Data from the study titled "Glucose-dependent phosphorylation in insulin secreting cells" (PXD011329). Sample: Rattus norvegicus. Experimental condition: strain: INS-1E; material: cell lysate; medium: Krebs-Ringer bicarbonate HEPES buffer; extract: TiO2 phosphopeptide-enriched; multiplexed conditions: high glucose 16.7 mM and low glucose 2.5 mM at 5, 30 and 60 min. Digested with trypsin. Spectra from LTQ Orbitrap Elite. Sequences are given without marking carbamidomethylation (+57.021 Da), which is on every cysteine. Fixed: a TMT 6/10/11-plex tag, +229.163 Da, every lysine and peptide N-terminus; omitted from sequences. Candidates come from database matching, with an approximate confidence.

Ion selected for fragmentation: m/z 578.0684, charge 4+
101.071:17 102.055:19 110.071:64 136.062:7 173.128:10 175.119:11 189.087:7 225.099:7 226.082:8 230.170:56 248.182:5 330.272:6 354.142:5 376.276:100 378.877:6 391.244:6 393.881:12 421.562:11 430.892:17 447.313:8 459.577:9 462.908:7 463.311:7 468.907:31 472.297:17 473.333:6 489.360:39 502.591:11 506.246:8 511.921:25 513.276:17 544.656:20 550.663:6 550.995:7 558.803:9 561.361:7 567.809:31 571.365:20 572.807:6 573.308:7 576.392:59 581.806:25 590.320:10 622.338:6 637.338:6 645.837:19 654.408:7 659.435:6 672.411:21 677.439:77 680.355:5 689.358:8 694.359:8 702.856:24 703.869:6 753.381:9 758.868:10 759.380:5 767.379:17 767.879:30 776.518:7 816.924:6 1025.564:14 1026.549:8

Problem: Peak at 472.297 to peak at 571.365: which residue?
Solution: The match is valine (V): gap 99.068, residue mass 99.068.

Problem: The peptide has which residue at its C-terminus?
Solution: K (lysine).

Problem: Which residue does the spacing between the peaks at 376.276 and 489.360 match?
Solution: Measured gap 113.084 versus residue mass 113.084: a match to leucine or isoleucine (L/I).

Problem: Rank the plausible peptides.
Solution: LEVTHTDHQNEVTSLK
Confidence: 0.99

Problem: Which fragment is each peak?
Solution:
| m/z | ion |
|---|---|
| 101.071 | Q immonium |
| 102.055 | E immonium |
| 110.071 | H immonium |
| 189.087 | internal TS |
| 230.170 | cleaved tag |
| 354.142 | internal HTD |
| 376.276 | y1 |
| 430.892 | b9+++ |
| 468.907 | b10+++ |
| 472.297 | b2 |
| 489.360 | y2 |
| 511.921 | b11+++ |
| 513.276 | b7++ |
| 571.365 | b3 |
| 572.807 | b8-H2O++ |
| 573.308 | b8-H2O++ iso1 |
| 576.392 | y3 |
| 581.806 | b8++ |
| 645.837 | b9++ |
| 654.408 | b4-H2O |
| 659.435 | y4-H2O |
| 672.411 | b4 |
| 677.439 | y4 |
| 702.856 | b10++ |
| 758.868 | b11-NH3++ |
| 767.379 | b11++ |
| 767.879 | b11++ iso1 |

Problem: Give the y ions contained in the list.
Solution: y1, y2, y3 and y4.